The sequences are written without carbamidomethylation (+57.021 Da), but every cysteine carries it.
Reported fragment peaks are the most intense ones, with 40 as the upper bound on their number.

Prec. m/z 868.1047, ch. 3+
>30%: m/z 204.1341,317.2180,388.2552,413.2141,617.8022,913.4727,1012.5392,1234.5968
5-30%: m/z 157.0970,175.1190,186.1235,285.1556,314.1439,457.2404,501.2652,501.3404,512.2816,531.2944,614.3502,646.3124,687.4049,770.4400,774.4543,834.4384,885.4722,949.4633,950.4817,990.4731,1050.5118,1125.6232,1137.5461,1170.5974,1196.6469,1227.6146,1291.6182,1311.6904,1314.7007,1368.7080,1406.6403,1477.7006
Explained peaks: y2 = 204.1341, y3 = 317.2180, y4 = 388.2552, y5 = 501.3404, y7 = 687.4049, y8 = 834.4384, y9 = 949.4633, y10 = 1050.5118, y11 = 1137.5461, y12 = 1234.5968, y12 2+ = 617.8022, y13 = 1291.6182, y13 2+ = 646.3124, y14 = 1406.6403, b2 = 157.0970, b3 = 285.1556, b4 = 413.2141, b5 = 512.2816, b9 = 913.4727, b9 2+ = 457.2404, b10 = 1012.5392, b11 = 1125.6232, b13 = 1311.6904, b14 = 1368.7080, y2-H2O = 186.1235, y8-CH4SO = 770.4400, y12-CH4SO = 1170.5974, y13-CH4SO = 1227.6146, a9 = 885.4722, int(GQQ) = 314.1439
Candidate sequences:
* VGQQVSKGEVIADGPSTDM[Oxidation]GELALGK (confidence 99%)
Precursor error: -1.3 ppm
Matched intensity: 85%
Bond coverage: 19 of 25
Organism: Ruegeria pomeroyi

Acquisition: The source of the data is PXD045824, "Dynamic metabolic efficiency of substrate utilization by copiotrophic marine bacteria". Species in the dataset: Alteromonas macleodii and Ruegeria pomeroyi DSS-3. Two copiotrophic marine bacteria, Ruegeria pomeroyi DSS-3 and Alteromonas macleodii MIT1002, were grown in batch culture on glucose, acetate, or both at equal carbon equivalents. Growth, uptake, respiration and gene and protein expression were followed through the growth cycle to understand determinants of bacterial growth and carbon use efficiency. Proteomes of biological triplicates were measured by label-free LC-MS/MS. Experimental condition: strain: DSS-3; material: cells; medium: glucose + acetate. Protein digestion was performed with trypsin. The experiment used Orbitrap Fusion as its mass spectrometer.